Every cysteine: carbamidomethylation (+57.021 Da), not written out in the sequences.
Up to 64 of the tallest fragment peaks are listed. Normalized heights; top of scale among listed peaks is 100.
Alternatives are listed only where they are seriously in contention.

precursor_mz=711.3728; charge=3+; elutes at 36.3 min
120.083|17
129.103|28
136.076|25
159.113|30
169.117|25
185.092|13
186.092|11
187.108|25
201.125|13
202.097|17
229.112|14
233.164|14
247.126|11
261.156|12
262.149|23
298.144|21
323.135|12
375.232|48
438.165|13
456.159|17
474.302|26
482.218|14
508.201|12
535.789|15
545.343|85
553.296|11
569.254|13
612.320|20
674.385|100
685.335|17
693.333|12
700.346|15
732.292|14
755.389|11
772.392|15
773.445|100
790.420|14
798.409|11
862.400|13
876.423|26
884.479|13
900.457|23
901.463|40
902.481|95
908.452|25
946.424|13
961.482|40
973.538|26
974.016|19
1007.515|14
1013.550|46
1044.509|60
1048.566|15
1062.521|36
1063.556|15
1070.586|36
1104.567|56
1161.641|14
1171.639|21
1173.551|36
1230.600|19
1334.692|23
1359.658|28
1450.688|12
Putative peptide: VSPTYHLYTPAEVEAVISR - secure, 99%
PTMs: none; Formula: C97H150N24O30; Calculated mass: 2131.0950 Da; Share of listed intensity explained: 56%; Bonds covered: 13 of 18; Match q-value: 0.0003; Source protein: Proteasome subunit alpha type (E5676_scaffold302G00380, A0A5A7TPN9); Observed mass: 2131.097 Da; Order not shown by the fragments: V1-S2, P3-H6, S18-R19
Fragment annotation: 136.076 is immonium Y, 159.113 is a(2), 185.092 is internal SP, 187.108 is b(2), 201.125 is internal IS, 262.149 is y(2), 375.232 is y(3), 474.302 is y(4), 535.789 is y(10)^2, 545.343 is y(5), 674.385 is y(6), 685.335 is b(6), 773.445 is y(7), 798.409 is b(7), 884.479 is y(8)-H2O, 902.481 is y(8), 961.482 is b(8), 973.538 is y(9), 1044.509 is b(9)-H2O, 1062.521 is b(9), 1070.586 is y(10), 1171.639 is y(11), 1230.600 is b(11), 1334.692 is y(12), 1359.658 is b(12)

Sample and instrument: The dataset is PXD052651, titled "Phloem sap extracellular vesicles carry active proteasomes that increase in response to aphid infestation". Source species: Cucumis melo var. momordica. Phloem sap EVs purified, processed by automated SP3 on carboxylate magnetic beads, trypsin digested; nanoLC C18 60 min gradient on TripleTOF 6600plus, data-dependent acquisition. Recorded for this sample: material: phloem sap extracellular vesicles. Cleaved with trypsin. Note that the instrument was TripleTOF 5600.